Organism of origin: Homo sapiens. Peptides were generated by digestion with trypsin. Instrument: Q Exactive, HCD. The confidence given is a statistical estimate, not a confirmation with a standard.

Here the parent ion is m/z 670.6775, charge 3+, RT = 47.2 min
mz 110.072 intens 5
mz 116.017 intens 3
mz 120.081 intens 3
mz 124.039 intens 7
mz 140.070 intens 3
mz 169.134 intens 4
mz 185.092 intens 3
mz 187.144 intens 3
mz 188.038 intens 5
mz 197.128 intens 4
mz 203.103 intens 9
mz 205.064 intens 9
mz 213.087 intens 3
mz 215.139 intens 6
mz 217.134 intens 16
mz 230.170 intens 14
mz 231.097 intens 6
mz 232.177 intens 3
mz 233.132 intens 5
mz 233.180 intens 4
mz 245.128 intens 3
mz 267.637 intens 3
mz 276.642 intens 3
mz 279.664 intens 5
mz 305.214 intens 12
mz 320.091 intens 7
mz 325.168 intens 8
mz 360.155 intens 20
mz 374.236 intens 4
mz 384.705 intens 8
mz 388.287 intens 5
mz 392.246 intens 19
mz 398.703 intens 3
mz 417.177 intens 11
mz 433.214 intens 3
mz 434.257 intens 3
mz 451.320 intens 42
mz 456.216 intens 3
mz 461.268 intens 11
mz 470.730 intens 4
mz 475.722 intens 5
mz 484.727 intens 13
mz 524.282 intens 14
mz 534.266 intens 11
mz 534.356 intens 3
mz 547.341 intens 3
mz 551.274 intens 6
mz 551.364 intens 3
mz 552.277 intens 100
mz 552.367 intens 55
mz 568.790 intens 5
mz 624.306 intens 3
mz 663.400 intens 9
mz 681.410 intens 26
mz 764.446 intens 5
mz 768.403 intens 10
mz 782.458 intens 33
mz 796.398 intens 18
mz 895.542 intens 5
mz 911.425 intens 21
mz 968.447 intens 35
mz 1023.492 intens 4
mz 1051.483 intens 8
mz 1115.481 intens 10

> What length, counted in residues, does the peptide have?
Peptide length = 12 residues.

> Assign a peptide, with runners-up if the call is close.
(tmtpro)-SC(cam)PFDGM(ox)ITETK(tmtpro) (near certain, 99%)

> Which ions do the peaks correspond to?
120.081 is imm F, 187.144 is int(IT-CO), 197.128 is int(IT-H2O), 203.103 is int(TE-CO), 205.064 is int(GM(ox)), 213.087 is int(TE-H2O), 215.139 is int(IT), 217.134 is int(PF-CO), 231.097 is int(TE), 245.128 is int(PF), 305.214 is cleaved tag, 320.091 is int(DGM(ox)), 360.155 is int(PFD), 392.246 is b1, 417.177 is int(PFDG), 451.320 is y1, 524.282 is a2, 534.266 is b2-H2O, 534.356 is y2-H2O, 552.277 is b2, 552.367 is y2, 663.400 is y3-H2O, 681.410 is y3, 764.446 is y4-H2O, 768.403 is a4, 782.458 is y4, 796.398 is b4, 895.542 is y5, 911.425 is b5, 968.447 is b6, 1051.483 is b7-CH4SO, 1115.481 is b7

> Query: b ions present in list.
b1, b2, b4, b5, b6 and b7.

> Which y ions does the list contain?
y1, y2, y3, y4 and y5.

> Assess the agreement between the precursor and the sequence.
Calculated m/z 670.6771 implies an error of +0.6 ppm.